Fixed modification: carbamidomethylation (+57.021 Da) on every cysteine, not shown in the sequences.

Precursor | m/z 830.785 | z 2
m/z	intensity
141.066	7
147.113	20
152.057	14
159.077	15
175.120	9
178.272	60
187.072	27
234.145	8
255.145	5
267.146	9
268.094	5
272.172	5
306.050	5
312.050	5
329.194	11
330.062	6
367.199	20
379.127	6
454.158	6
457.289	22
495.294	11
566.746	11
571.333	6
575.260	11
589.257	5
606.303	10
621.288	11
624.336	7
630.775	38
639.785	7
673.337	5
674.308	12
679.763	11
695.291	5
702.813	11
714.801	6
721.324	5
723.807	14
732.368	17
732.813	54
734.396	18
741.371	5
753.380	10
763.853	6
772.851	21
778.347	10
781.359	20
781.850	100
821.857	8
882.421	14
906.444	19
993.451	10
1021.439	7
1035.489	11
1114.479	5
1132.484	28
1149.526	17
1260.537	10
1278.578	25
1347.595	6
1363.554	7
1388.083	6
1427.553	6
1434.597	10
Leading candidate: GEES(+79.97)S(+79.97)EEEEKGYK [99%]
Chemical formula: C61H95N15O35P2 | Share of listed intensity explained: 15% | Stretches of unproven order: G1-E2, E3-E6, G11-Y12
Peak annotations:
141.066	7	n/a
147.113	20	y1
152.057	14	n/a
159.077	15	a2
175.120	9	n/a
178.272	60	n/a
187.072	27	b2
234.145	8	n/a
255.145	5	n/a
267.146	9	n/a
268.094	5	n/a
272.172	5	n/a
306.050	5	n/a
312.050	5	n/a
329.194	11	n/a
330.062	6	n/a
367.199	20	y3
379.127	6	n/a
454.158	6	n/a
457.289	22	n/a
495.294	11	y4
566.746	11	n/a
571.333	6	n/a
575.260	11	n/a
589.257	5	n/a
606.303	10	n/a
621.288	11	n/a
624.336	7	y5
630.775	38	n/a
639.785	7	n/a
673.337	5	n/a
674.308	12	n/a
679.763	11	n/a
695.291	5	n/a
702.813	11	n/a
714.801	6	n/a
721.324	5	n/a
723.807	14	n/a
732.368	17	n/a
732.813	54	n/a
734.396	18	n/a
741.371	5	n/a
753.380	10	y6
763.853	6	n/a
772.851	21	n/a
778.347	10	n/a
781.359	20	n/a
781.850	100	n/a
821.857	8	n/a
882.421	14	y7
906.444	19	n/a
993.451	10	y8-H2O
1021.439	7	n/a
1035.489	11	n/a
1114.479	5	n/a
1132.484	28	n/a
1149.526	17	n/a
1260.537	10	n/a
1278.578	25	n/a
1347.595	6	n/a
1363.554	7	n/a
1388.083	6	n/a
1427.553	6	n/a
1434.597	10	n/a

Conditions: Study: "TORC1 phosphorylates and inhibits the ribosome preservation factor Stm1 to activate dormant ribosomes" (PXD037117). The study covers Saccharomyces cerevisiae and Homo sapiens. Tandem mass spectra were obtained on Orbitrap Fusion Lumos.